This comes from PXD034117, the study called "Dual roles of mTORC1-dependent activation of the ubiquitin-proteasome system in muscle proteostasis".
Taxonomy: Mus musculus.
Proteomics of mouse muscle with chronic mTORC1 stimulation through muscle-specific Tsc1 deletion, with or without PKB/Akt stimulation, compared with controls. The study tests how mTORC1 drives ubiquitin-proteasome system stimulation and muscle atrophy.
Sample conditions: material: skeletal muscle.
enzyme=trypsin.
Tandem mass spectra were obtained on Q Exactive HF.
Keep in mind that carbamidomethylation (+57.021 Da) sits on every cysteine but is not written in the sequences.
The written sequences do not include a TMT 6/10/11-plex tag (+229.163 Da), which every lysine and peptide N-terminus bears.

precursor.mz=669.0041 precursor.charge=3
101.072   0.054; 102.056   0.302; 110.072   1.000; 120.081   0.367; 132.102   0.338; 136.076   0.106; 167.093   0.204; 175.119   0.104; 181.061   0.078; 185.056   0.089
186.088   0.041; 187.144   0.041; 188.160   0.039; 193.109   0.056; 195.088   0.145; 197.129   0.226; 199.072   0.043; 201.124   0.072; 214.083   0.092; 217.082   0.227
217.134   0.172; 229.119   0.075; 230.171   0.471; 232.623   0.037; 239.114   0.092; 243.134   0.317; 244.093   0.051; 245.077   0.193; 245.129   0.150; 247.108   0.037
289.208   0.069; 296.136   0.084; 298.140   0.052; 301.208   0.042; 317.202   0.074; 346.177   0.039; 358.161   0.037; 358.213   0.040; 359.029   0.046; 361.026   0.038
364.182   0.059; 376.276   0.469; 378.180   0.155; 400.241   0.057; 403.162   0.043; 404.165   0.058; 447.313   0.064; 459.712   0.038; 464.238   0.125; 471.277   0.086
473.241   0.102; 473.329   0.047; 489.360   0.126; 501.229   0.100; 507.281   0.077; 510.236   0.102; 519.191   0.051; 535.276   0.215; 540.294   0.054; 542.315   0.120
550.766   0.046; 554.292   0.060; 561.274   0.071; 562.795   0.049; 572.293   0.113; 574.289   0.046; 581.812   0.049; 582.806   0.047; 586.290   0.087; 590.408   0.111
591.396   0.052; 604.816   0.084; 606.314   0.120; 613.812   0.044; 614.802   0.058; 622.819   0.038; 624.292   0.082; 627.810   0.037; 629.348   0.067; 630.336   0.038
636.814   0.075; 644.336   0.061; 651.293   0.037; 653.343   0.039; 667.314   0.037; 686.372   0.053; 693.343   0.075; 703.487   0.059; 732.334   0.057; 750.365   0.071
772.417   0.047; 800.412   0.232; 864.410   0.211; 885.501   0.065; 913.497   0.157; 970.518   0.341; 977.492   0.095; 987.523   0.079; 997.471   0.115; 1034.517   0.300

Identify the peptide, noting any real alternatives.
SM(+15.99)AASGNLGHTPFLDEL
Confidence in the match: near certain, 99%

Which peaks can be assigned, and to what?
110.072 = imm(H) | 230.171 = tag ion | 120.081 = imm(F) | 970.518 = b9-CH4SO | 132.102 = y1 | 243.134 = y2-H2O | 102.056 = imm(E) | 1034.517 = b9 | 800.412 = b7-CH4SO | 535.276 = b3 | 864.410 = b7 | 913.497 = b8-CH4SO | 464.238 = b2 | 606.314 = b4 | 542.315 = b4-CH4SO | 473.241 = internal PFLD | 977.492 = b8 | 586.290 = b10²⁺ | 471.277 = b3-CH4SO | 296.136 = internal GHT | 507.281 = a3 | 636.814 = b11²⁺ | 693.343 = b5 | 317.202 = b1 | 750.365 = b6 | 289.208 = a1 | 629.348 = b5-CH4SO | 400.241 = b2-CH4SO | 686.372 = b6-CH4SO | 358.213 = internal PFL | 346.177 = internal TPF | 627.810 = b11-H2O²⁺ | 358.161 = y3-H2O